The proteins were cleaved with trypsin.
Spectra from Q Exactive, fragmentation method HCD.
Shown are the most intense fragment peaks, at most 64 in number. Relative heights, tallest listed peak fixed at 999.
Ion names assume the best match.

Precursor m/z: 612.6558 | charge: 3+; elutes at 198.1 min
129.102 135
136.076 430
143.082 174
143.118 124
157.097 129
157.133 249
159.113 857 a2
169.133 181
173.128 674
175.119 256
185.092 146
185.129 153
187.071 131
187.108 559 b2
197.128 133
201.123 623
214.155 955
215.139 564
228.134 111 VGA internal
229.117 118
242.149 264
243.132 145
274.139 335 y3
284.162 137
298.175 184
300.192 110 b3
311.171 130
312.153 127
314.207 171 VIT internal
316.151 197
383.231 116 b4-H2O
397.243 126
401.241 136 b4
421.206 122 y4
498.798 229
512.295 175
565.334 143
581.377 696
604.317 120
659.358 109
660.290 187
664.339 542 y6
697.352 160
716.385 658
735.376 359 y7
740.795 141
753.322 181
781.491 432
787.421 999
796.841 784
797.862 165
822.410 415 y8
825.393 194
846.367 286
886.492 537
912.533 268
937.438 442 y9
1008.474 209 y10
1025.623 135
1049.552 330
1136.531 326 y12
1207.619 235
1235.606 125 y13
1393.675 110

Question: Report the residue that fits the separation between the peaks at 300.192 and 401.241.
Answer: The distance between the peaks is 101.049, which fits the residue mass of threonine (T), 101.048.

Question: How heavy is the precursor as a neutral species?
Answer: 1834.946 Da, i.e. (m/z − 1.00728) × 3.

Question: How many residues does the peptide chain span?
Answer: It has 19 residues.

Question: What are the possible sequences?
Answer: SVITTVVGAADSASRFPSA (high, 99%)